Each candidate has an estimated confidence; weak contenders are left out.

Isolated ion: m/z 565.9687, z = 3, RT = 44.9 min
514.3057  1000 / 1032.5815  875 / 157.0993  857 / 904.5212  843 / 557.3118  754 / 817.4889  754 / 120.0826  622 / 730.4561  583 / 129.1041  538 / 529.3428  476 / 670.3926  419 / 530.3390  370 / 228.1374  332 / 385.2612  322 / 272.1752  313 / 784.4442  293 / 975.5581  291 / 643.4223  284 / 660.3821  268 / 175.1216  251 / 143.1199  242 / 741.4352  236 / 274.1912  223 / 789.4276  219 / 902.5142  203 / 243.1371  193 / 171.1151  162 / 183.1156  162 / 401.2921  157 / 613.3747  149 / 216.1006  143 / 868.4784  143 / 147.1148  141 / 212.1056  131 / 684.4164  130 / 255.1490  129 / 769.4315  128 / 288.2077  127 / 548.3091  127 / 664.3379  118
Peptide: FKDTATFTNGVEIPR
P(correct): 99%
Elemental formula: C76H118N20O24
Error: +12.7 ppm
Backbone bonds with an ion: 8 of 14
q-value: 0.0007
Precursor neutral mass: 1694.884 Da
Residues whose order the peaks leave open: F1-T6, F7-T8
Identified fragments:
514.3057  1000 y4 / 1032.5815  875 n/a / 157.0993  857 n/a / 904.5212  843 n/a / 557.3118  754 n/a / 817.4889  754 n/a / 120.0826  622 Imm-F / 730.4561  583 n/a / 129.1041  538 n/a / 529.3428  476 n/a / 670.3926  419 y6 / 530.3390  370 n/a / 228.1374  332 n/a / 385.2612  322 y3 / 272.1752  313 y2 / 784.4442  293 y7 / 975.5581  291 n/a / 643.4223  284 n/a / 660.3821  268 n/a / 175.1216  251 y1 / 143.1199  242 n/a / 741.4352  236 n/a / 274.1912  223 n/a / 789.4276  219 n/a / 902.5142  203 n/a / 243.1371  193 n/a / 171.1151  162 n/a / 183.1156  162 n/a / 401.2921  157 n/a / 613.3747  149 y5 / 216.1006  143 n/a / 868.4784  143 n/a / 147.1148  141 n/a / 212.1056  131 n/a / 684.4164  130 n/a / 255.1490  129 y2-NH3 / 769.4315  128 n/a / 288.2077  127 n/a / 548.3091  127 n/a / 664.3379  118 b6
Likely interfering peptide: VGASSSIELIR [z=2] - b2 157.10, b3 228.14, y2 288.21, y3 401.29, y4 530.34, y5 643.42, y6 730.46, y7 817.49, y8 904.52, y9 975.56, y10 1032.58

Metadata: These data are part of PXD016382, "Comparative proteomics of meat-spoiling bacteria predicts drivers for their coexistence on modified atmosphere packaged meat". Sample conditions: material: bacterial cells; medium: meat simulation medium; time: exponential growth phase. Proteins were subjected to digestion with trypsin. MS/MS on Q Exactive HF-X, fragmentation by HCD.